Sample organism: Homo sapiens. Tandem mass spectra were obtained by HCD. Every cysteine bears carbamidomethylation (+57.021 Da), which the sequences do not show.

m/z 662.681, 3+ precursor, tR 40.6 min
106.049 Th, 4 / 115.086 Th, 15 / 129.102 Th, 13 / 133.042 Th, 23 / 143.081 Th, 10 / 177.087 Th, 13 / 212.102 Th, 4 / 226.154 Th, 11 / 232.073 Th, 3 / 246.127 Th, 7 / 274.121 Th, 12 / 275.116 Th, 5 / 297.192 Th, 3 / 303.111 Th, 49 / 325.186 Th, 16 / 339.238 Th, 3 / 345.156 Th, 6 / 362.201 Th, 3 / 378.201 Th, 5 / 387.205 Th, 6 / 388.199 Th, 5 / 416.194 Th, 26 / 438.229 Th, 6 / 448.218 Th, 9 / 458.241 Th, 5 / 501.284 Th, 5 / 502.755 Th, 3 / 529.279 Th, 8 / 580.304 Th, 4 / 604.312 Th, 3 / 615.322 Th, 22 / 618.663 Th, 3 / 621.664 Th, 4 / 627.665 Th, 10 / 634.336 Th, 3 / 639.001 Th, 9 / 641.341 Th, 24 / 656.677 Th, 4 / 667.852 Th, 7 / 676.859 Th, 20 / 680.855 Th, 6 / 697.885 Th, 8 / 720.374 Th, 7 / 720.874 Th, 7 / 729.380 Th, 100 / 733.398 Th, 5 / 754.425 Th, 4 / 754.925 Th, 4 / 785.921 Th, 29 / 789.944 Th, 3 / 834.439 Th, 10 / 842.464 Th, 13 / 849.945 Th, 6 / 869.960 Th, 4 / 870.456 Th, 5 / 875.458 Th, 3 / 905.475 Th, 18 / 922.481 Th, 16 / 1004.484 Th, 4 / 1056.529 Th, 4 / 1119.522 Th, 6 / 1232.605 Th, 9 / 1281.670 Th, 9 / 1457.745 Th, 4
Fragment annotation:
y(13)²⁺	729.380
b(3)	303.111
y(14)²⁺	785.921
b(4)	416.194
Imm-C(cam)	133.042
y(16)³⁺	615.322
b(16)²⁺	905.475
y(16)²⁺	922.481
a(2)	115.086
y(2)	177.087
y(15)²⁺	842.464
int(CL)	274.121
int(PK)	226.154
b(2)	143.081
y(11)	1232.605
y(17)³⁺	639.001
b(5)	529.279
y(5)²⁺	246.127
y(13)-NH3²⁺	720.874
y(13)-H2O²⁺	720.374
y(10)	1119.522
int(CLL)	387.205
y(8)²⁺	438.229
int(ACL)	345.156
y(12)²⁺	680.855
a(4)	388.199
a(3)	275.116
int(ACLL)	458.241
a(5)	501.284
y(13)	1457.745
y(1)	106.049
precursor-H2O³⁺	656.677
b(7)	754.425
y(9)²⁺	502.755
int(LPK)	339.238
int(AC)	232.073
y(4)	362.201
y(8)	875.458
Top candidate: AACLLPKLDELRDEGKAS
Est. probability: 0.99
Elemental formula: C84H144N24O29S
Calculated mass: 1985.0252 Da
Share of listed intensity explained: 72%